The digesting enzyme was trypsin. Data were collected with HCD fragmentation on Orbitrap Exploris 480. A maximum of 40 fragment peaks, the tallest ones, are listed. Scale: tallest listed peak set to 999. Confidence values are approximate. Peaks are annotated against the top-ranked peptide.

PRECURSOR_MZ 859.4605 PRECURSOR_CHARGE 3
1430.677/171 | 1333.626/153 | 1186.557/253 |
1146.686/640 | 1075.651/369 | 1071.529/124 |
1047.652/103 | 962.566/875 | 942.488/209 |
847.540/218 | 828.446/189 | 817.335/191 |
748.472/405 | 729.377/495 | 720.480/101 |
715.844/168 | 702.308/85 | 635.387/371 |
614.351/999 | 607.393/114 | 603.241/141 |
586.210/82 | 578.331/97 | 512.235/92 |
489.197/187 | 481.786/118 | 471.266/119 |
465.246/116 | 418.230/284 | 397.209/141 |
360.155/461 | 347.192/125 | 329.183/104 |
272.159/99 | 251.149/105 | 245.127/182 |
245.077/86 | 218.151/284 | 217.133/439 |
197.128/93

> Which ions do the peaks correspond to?
218.151  y2 +AK
347.192  y3 +E
418.230  y4 +A
614.351  y6 +PV
729.377  y7 +D
828.446  y8 +V
942.488  y9 +N
1071.529  y10 +E
1186.557  y11 +D
1333.626  y12 +F
1430.677  y13 +P
715.844  y13(2+)
272.159  b3 +TGL
635.387  b6 +LLH
748.472  b7 +I
847.540  b8 +V
962.566  b9 +D
481.786  b9(2+)
1075.651  b10 +I
1146.686  b11 +A
329.183  y3-H2O
607.393  a6
720.480  a7
1047.652  a10
197.128  internal PV
217.133  internal PF-CO
245.077  internal DE
245.127  internal PF
251.149  internal LH
360.155  internal PFD
397.209  internal DIAP
465.246  internal HIVD
489.197  internal PFDE
603.241  internal PFDEN
702.308  internal PFDENV

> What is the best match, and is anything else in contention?
  TGLLLHIVDIAPFDENVDPVAEAK, probability 99%

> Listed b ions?
b3, b6, b7, b8, b9, b10 and b11.

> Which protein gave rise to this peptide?
GTPase Obg (obg, Q1LIQ0), residues 238 to 261.